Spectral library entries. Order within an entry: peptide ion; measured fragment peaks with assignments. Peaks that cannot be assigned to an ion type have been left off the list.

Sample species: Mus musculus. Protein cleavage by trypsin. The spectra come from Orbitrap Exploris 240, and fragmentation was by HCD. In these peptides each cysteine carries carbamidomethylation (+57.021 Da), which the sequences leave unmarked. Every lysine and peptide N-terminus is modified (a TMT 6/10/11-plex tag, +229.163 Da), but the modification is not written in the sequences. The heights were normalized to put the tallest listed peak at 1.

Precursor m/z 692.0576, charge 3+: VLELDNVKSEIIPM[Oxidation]
ion 166.051: 0.29 y1
ion 199.104: 0.26 y2-64
ion 230.074: 0.02 DN internal
ion 230.166: 0.21 cleaved tag
ion 245.092: 0.03 y2-18
ion 263.102: 1.00 y2
ion 301.239: 0.07 a1
ion 329.233: 0.11 b1
ion 376.184: 0.04 y3
ion 442.317: 0.08 b2
ion 543.362: 0.03 a3
ion 571.357: 0.17 b3
ion 574.331: 0.04 KSE internal
ion 684.439: 0.11 b4
ion 685.414: 0.16 b8(2+)
ion 687.410: 0.02 KSEI internal
ion 719.926: 0.04 b9-18(2+)
ion 728.930: 0.16 b9(2+)
ion 784.446: 0.07 b10-18(2+)
ion 793.450: 0.87 b10(2+)
ion 799.464: 0.18 b5
ion 849.993: 0.15 b11(2+)
ion 913.504: 0.12 b6
ion 1012.575: 0.06 b7
Probability: 0.99

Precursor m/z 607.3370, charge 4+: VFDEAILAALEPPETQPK
ion 120.079: 0.09 immonium F
ion 157.131: 0.06 AI-28 internal
ion 185.125: 0.09 AI internal
ion 195.110: 0.05 PP internal
ion 199.104: 0.05 EP-28 internal
ion 209.089: 0.05 EP-18 internal
ion 227.099: 0.08 EP internal
ion 230.166: 0.26 cleaved tag
ion 237.164: 0.19 y2(2+)
ion 256.161: 0.07 LAA internal
ion 324.150: 0.09 EPP internal
ion 329.233: 0.06 b1
ion 376.270: 0.41 y1
ion 425.197: 0.04 PPET internal
ion 464.761: 0.06 y6(2+)
ion 473.321: 1.00 y2
ion 476.301: 0.05 b2
ion 513.287: 0.39 y7(2+)
ion 553.252: 0.08 PPETQ internal
ion 584.353: 0.05 y3-17
ion 591.325: 0.18 b3
ion 692.369: 0.05 a4
ion 702.422: 0.08 y4
ion 720.363: 0.39 b4
ion 763.406: 0.11 a5
ion 791.400: 0.93 b5
ion 876.489: 0.05 a6
ion 904.482: 0.53 b6
ion 928.517: 0.12 y6
ion 1017.564: 0.11 b7
ion 1025.567: 0.08 y7
ion 1088.603: 0.05 b8
ion 1159.641: 0.05 b9
Probability: 0.99

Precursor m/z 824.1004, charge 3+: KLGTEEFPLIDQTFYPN
ion 120.079: 0.27 immonium F
ion 133.059: 0.11 y1
ion 136.074: 0.15 immonium Y
ion 183.146: 0.07 PL-28 internal
ion 211.141: 0.10 PL internal
ion 212.099: 0.06 y2-18
ion 213.083: 0.13 y2-17
ion 229.115: 0.02 ID internal
ion 230.110: 0.80 y2
ion 230.166: 0.03 cleaved tag
ion 233.125: 0.03 YP-28 internal
ion 244.089: 0.05 DQ internal
ion 261.119: 0.02 YP internal
ion 324.223: 0.03 PLI internal
ion 327.125: 0.09 DQT-18 internal
ion 345.135: 0.02 DQT internal
ion 393.170: 0.07 y3
ion 439.248: 0.09 PLID internal
ion 494.308: 0.07 b5(2+)
ion 558.828: 0.48 b6(2+)
ion 567.304: 0.01 PLIDQ internal
ion 587.418: 0.07 b1
ion 623.356: 0.04 b7-18(2+)
ion 632.360: 1.00 b7(2+)
ion 671.882: 0.02 b8-18(2+)
ion 680.885: 0.40 b8(2+)
ion 700.500: 0.03 b2
ion 728.421: 0.03 b9-18(2+)
ion 737.426: 0.63 b9(2+)
ion 793.968: 0.08 b10(2+)
ion 851.480: 0.19 b11(2+)
ion 858.566: 0.02 b4
ion 915.509: 0.02 b12(2+)
ion 957.026: 0.03 b13-18(2+)
ion 959.612: 0.02 a5
ion 987.606: 0.07 b5
ion 1088.653: 0.05 a6
ion 1116.647: 0.20 b6
ion 1235.718: 0.12 a7
ion 1263.712: 0.24 b7
ion 1445.849: 0.02 a9
ion 1473.847: 0.06 b9
ion 1586.922: 0.02 b10
ion 1701.949: 0.02 b11
Probability: 0.99